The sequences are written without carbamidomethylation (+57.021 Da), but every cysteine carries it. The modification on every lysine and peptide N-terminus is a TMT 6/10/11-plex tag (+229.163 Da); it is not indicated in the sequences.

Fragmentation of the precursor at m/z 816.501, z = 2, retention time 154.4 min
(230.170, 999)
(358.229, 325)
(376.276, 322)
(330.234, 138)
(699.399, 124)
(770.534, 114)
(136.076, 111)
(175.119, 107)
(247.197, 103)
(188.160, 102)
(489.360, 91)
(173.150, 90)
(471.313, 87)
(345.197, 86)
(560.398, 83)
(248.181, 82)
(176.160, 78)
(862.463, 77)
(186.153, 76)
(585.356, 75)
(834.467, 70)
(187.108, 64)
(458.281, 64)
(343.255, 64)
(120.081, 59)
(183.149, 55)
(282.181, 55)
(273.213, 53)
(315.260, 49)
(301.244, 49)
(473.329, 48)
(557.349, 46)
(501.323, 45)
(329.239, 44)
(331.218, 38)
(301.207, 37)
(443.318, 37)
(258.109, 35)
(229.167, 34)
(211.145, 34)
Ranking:
#1 QLNNYPLALK (prob. 99%)
Formula: C70[13C]8H128N16[15N]2O19
Calculated monoisotopic mass: 1630.9812 Da
Cleavages seen: 8 of 9
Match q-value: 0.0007
Peaks accounted for:
- immonium Y, 136.076
- whole tag, 230.170
- int. PLA, 282.181
- a(1), 330.234
- b(1), 358.229
- y(1), 376.276
- a(2), 443.318
- b(2), 471.313
- y(2), 489.360
- y(3), 560.398
- b(3), 585.356
- b(4), 699.399
- y(5), 770.534
- a(5), 834.467
- b(5), 862.463

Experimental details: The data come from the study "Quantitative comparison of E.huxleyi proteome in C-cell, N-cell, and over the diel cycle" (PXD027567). Source species: Emiliania huxleyi. Proteolysis was carried out with trypsin. These are HCD spectra acquired on Q Exactive HF.